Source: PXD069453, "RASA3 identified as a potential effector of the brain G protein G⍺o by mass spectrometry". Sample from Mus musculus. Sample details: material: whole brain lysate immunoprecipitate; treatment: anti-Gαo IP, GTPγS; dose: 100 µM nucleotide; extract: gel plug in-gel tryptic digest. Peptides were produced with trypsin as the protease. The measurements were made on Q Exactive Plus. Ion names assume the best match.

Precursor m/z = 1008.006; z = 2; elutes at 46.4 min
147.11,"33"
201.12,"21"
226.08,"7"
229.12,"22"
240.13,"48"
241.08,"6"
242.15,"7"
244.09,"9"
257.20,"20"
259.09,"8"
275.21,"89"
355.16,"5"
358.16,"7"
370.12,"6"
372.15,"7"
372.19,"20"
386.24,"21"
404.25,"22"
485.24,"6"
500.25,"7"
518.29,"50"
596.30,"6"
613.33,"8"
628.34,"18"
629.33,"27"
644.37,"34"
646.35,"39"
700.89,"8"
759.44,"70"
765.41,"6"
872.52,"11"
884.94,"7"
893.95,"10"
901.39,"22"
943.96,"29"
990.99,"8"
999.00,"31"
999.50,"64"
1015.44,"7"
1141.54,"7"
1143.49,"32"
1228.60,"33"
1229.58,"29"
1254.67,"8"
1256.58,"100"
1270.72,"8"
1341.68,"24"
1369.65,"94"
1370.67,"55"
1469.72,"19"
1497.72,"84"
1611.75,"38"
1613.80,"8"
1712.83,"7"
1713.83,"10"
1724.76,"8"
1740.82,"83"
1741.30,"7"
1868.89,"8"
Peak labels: 147.11 y1, 201.12 a2, 226.08 int NE-18, 229.12 b2, 241.08 int EE-18, 242.15 int QI, 244.09 int NE, 257.20 y2-18, 259.09 int EE, 275.21 y2, 358.16 b3, 372.15 int QNE, 372.19 int NEK, 386.24 y3-18, 404.25 y3, 485.24 int LQNE, 500.25 int QNEK, 518.29 y4, 628.34 y5-18, 629.33 y5-17, 646.35 y5, 759.44 y6, 872.52 y7, 884.94 y14-18^2, 893.95 y14^2, 901.39 b7, 999.00 prec-18^2, 999.50 prec-17^2, 1015.44 b8, 1143.49 b9, 1256.58 b10, 1270.72 y10, 1369.65 b11, 1469.72 a12, 1497.72 b12, 1611.75 b13, 1740.82 b14, 1868.89 b15
Matches:
1) VEEEEERNQILQNEKK	0.99
Modifications: none; Molecular formula: C83H139N25O33; Monoisotopic mass: 2013.9967 Da; Cleavages seen: 12 of 15; Precursor neutral mass: 2013.997 Da; Order not fixed by the main ion series: V1-E2